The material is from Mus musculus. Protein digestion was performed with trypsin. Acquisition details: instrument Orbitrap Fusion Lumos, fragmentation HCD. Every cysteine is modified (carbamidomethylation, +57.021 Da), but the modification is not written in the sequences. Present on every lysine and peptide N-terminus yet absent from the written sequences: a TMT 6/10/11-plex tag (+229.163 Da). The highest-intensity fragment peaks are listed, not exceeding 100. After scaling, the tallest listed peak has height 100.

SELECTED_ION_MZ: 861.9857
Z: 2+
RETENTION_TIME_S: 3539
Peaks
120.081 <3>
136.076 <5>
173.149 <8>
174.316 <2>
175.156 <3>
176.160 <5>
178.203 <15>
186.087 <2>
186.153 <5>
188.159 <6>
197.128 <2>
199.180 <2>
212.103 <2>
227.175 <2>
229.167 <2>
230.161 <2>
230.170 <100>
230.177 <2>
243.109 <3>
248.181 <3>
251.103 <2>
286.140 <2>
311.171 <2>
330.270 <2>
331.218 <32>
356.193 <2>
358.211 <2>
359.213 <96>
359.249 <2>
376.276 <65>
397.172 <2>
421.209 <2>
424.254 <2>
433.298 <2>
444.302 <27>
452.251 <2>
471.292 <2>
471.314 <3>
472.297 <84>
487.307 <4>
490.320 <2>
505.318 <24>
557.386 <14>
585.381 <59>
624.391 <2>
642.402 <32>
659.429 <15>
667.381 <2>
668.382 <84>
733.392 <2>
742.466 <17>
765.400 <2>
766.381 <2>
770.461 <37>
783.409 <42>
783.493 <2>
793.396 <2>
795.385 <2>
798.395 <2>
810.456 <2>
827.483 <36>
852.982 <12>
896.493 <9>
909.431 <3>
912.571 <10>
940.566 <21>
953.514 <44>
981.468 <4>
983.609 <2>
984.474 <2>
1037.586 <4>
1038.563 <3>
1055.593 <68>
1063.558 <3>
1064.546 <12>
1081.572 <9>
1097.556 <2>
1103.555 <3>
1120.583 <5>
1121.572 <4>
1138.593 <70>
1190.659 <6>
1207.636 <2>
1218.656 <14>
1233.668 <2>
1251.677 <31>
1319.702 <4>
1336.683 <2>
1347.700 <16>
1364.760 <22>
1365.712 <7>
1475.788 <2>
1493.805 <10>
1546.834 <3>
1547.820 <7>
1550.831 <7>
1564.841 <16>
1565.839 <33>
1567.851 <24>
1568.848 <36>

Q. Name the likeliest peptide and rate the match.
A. ELLGQGIDYEK
P(correct): 99%

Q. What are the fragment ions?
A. y1 376.276 | y2 505.318 | y3 668.382 | y4 783.409 | y5 896.493 | y6 953.514 | y7 1081.572 | y8 1138.593 | y9 1251.677 | y10 1364.760 | b1 359.213 | b2 472.297 | b3 585.381 | b4 642.402 | b5 770.461 | b6 827.483 | b7 940.566 | b8 1055.593 | b9 1218.656 | b10 1347.700 | y1-NH3 359.249 | y2-H2O 487.307 | y4-H2O 765.400 | y4-NH3 766.381 | y7-H2O 1063.558 | y7-NH3 1064.546 | y8-H2O 1120.583 | y8-NH3 1121.572 | y9-H2O 1233.668 | b4-H2O 624.391 | b6-NH3 810.456 | b8-H2O 1037.586 | b8-NH3 1038.563 | a1 331.218 | a2 444.302 | a3 557.386 | a5 742.466 | a7 912.571 | a9 1190.659 | a10 1319.702 | precursor-H2O++ 852.982 | internal GQ 186.087 | internal LL-CO 199.180 | internal LL 227.175 | internal GQG 243.109 | internal GID 286.140 | internal LGQG 356.193 | immonium Y 136.076 | intact tag 230.170